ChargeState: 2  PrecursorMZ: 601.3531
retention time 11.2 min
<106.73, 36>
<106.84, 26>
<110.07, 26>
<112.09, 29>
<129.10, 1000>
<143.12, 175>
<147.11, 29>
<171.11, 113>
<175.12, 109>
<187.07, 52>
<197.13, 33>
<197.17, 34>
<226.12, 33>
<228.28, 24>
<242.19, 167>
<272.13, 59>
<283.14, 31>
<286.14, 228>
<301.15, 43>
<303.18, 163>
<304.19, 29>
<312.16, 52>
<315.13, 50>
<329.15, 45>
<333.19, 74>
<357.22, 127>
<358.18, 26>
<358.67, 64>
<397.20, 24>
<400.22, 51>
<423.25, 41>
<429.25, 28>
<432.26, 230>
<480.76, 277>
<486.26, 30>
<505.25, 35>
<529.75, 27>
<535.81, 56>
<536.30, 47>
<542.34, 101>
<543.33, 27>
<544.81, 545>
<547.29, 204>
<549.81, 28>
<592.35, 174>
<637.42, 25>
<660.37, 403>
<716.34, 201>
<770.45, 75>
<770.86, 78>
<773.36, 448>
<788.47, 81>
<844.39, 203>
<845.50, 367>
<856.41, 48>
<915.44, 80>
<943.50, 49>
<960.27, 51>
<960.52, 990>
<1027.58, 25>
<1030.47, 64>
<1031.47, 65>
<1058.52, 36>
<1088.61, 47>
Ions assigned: immonium R-NH3 at 112.09; y1+ at 175.12; b2+ at 242.19; internal KDG at 301.15; y3+ at 333.19; y8++ at 423.25; internal KDGK at 429.25; y4+ at 432.26; y9++ at 480.76; y10-H2O++ at 535.81; y10-NH3++ at 536.30; b5+ at 542.34; y10++ at 544.81; y5+ at 547.29; p-H2O++ at 592.35; y6+ at 660.37; b7+ at 770.45; y7+ at 788.47; y9+ at 960.52; b10+ at 1027.58; y10+ at 1088.61
Best candidate: LKDGKLDVSAR (prob. 99%)
Molecular formula: C51H92N16O17
Theoretical neutral mass: 1200.6826 Da
Share of listed intensity explained: 46%
Backbone bonds with an ion: 9 of 10
Precursor neutral mass: 1200.692 Da
Stretches of unproven order: S9-A10
Another precursor seems to contribute: GLDAAGPNSDQR, charge 2, m/z 600.79; its peaks: b2+ at 171.11; b3+ at 286.14; y2+ at 303.18; y6+ at 716.34; y7+ at 773.36; y8+ at 844.39

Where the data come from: Experimental condition: material: cells; genotype: wild type; treatment: electron donor: methanol; dose: 20 mM; medium: sulfate basal medium with cobalt and vitamin B12; time: mid-exponential phase. The peptides come from proteins digested with trypsin. The mass spectrometer used was Orbitrap Exploris 480, with HCD as the fragmentation method.